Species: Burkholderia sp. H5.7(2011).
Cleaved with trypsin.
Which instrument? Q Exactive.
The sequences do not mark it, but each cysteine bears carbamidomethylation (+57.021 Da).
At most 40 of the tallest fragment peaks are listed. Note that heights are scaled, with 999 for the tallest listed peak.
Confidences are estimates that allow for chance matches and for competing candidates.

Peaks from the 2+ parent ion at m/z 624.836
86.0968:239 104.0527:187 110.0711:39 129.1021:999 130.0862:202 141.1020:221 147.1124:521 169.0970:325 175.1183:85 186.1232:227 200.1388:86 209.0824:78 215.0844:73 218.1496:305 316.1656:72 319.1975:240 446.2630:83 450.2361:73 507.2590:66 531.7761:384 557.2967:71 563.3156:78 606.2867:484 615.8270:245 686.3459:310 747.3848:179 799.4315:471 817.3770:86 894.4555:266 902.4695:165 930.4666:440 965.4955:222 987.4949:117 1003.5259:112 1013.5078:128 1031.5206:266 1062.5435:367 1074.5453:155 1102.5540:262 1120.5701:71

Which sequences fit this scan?
ATRVEEIMTAK
Assignment confidence: 0.99
Close rivals: none found

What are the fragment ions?
86.0968 → immonium L/I
104.0527 → immonium M
129.1021 → y1-18
130.0862 → y1-17
147.1124 → y1
200.1388 → y2-18
218.1496 → y2
319.1975 → y3
450.2361 → y4
507.2590 → b9-18(2+)
557.2967 → b5
563.3156 → y5
615.8270 → prec-18(2+)
686.3459 → b6
799.4315 → b7
902.4695 → y8-18
930.4666 → b8
1003.5259 → a9
1013.5078 → b9-18
1031.5206 → b9
1102.5540 → b10
Probable second peptide in the scan: GKPAFSVDEAVK (2+, m/z 624.34): b2 186.1232, y4 446.2630, y7 747.3848, y8 894.4555, y9 965.4955, y10 1062.5435